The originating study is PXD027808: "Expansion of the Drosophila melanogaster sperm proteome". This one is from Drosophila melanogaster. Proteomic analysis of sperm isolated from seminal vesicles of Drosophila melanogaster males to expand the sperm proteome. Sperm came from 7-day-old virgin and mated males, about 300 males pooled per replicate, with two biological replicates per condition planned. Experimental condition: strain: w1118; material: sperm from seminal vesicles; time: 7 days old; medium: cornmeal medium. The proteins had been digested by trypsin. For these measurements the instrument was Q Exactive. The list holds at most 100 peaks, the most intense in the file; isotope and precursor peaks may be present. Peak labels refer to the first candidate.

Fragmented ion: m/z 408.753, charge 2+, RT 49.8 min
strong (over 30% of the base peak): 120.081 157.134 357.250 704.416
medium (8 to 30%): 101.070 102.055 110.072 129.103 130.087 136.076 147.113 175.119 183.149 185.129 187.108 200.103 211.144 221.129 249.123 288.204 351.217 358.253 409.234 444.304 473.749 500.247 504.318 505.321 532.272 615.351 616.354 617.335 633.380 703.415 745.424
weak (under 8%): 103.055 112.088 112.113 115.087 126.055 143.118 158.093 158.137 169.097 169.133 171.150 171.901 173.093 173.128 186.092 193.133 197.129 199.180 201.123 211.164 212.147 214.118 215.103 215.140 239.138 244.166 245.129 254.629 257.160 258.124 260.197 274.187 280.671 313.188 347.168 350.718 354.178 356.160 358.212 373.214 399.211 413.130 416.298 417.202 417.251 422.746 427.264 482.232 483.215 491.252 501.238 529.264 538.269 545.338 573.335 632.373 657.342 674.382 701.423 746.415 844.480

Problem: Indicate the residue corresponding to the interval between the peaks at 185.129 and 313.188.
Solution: A difference of 128.059 is observed; it matches glutamine (Q), residue mass 128.059.

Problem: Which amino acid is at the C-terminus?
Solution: Lysine, i.e. K.

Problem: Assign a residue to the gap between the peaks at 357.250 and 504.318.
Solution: Difference 147.068, in line with phenylalanine (F) (residue mass 147.068).

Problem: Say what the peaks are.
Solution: 101.070 Imm-Q, 120.081 Imm-F, 129.103 y1-H2O, 130.087 y1-NH3, 147.113 y1, 157.134 a2, 158.137 a2 13C, 185.129 b2, 260.197 y2, 313.188 b3, 347.168 internal AQF, 357.250 y3, 358.212 internal FPI, 358.253 y3 13C, 504.318 y4, 615.351 y5-NH3, 616.354 y5-NH3 13C, 632.373 y5, 703.415 y6

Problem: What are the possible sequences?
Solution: IAQFPIK
Confidence: firm
Other possibilities: -

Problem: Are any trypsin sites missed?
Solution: Zero missed sites.

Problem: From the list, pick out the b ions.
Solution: b2 and b3.